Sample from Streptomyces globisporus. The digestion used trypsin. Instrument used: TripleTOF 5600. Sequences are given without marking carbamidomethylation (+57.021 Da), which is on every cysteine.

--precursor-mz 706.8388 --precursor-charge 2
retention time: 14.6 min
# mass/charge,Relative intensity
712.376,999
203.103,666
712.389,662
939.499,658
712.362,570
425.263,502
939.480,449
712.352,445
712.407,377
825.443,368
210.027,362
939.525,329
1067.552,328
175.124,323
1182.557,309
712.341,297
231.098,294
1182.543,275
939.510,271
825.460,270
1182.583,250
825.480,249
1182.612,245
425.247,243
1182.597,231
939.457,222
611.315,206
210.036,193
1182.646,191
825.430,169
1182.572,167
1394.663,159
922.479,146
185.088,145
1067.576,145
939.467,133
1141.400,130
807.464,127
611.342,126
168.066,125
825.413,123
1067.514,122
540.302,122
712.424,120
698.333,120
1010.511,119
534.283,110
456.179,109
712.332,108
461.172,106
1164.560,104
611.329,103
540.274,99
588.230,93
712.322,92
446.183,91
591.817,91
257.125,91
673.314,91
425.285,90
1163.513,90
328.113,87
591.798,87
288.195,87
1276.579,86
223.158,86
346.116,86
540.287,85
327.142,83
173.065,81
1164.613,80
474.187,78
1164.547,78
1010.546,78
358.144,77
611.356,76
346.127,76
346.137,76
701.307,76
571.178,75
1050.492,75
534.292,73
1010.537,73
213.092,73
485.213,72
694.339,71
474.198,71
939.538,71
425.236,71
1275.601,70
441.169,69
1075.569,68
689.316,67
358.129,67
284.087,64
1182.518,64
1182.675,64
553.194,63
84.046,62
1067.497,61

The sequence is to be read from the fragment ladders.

Taking the precursor at m/z 706.8388 with its charge of 2+, we get a neutral mass of 1411.663 Da.

In the y series, reading runs from the C-terminus and begins at water plus a proton (19.018):
y ion 425.263: +406.245 = a stretch of undetermined residues
y ion 540.287: +115.024 = D
y ion 611.329: +71.042 = A
y ion 712.376: +101.047 = T
y ion 825.460: +113.084 = L/I
y ion 939.499: +114.039 = N
y ion 1010.537: +71.038 = A
y ion 1067.552: +57.015 = G
y ion 1182.583: +115.031 = D
From the final y ion to the full peptide (MH+): 230.09 = a gap that may be E + T (this step gives no order)

b series, N-terminal end first, starting from the mass of a proton (1.007):
b2 231.098: +230.091 = a gap that may be E + T, or M + V (this step gives no order)
b3 346.127: +115.029 = D
b ion 474.187: +128.060 = a gap that may be Q, or A + G (this step gives no order)
b ion 588.230: +114.043 = N
b ion 701.307: +113.077 = L/I

That gives (230.091 Da)DGANLTAD(406.245 Da); these steps do not settle the rest. I and L are not distinguished.

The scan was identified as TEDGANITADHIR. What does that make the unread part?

- TE: calculated 230.090, observed 230.091
- HIR: calculated 406.244, observed 406.245
Whole peptide: calculated 1411.669 Da, measured 1411.663.

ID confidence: confident, 99%
Identified fragments:
425.263 → y3
540.287 → y4
611.329 → y5
712.376 → y6
825.460 → y7
939.499 → y8
1010.537 → y9
1067.552 → y10
534.283 → y10^2
1182.583 → y11
591.798 → y11^2
231.098 → b2
346.127 → b3
474.187 → b5
588.230 → b6
701.307 → b7
922.479 → y8-NH3
1164.560 → y11-H2O
328.113 → b3-H2O
456.179 → b5-H2O
203.103 → a2
673.314 → a7
698.333 → precursor-NH3^2
84.046 → immonium E-H2O